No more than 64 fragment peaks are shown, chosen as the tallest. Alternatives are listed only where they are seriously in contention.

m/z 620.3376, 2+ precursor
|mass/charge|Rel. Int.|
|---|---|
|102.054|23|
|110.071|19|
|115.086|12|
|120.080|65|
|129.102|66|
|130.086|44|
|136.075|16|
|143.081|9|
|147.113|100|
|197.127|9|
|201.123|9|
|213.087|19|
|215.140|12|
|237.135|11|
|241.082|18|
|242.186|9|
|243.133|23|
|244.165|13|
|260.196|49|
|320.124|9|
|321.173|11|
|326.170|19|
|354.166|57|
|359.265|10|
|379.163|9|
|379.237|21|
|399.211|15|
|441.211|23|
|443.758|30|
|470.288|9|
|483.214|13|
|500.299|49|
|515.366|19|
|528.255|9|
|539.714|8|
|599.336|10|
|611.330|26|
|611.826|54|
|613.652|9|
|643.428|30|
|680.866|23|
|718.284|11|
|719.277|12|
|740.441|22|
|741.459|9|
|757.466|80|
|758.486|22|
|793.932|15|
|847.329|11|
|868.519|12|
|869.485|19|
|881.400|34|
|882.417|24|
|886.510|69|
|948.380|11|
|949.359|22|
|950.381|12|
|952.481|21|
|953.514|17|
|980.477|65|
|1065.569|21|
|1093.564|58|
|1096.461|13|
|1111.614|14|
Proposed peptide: (-17.03)-QELENQRVLK - 0.99
Modified residues: cyclisation to pyroglutamate on the N-terminus | Molecular formula: C53H90N16O18 | Calculated monoisotopic mass: 1238.6619 Da | Error: -1.0 ppm | Explained intensity: 70% | Order taken from the database: Q1-E2
Annotation: 102.05 = E immonium | 129.10 = y1-H2O | 130.09 = y1-NH3 | 147.11 = y1 | 213.09 = a2 | 215.14 = int EL-CO | 241.08 = b2 | 242.19 = y2-H2O | 243.13 = int EL | 260.20 = y2 | 326.17 = a3 | 354.17 = b3 | 359.27 = y3 | 379.24 = y6^2+ | 399.21 = int NQR | 441.21 = b7^2+ | 443.76 = y7^2+ | 483.21 = b4 | 500.30 = y8^2+ | 515.37 = y4 | 528.26 = int ENQR | 611.33 = precursor-H2O^2+ | 611.83 = precursor-NH3^2+ | 643.43 = y5 | 740.44 = y6-NH3 | 757.47 = y6 | 869.49 = y7-NH3 | 886.51 = y7 | 952.48 = a8 | 980.48 = b8 | 1065.57 = a9 | 1093.56 = b9 | 1111.61 = y9-NH3

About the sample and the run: This one is from Homo sapiens. The protein sample was treated with trypsin for digestion. Fragmentation by HCD.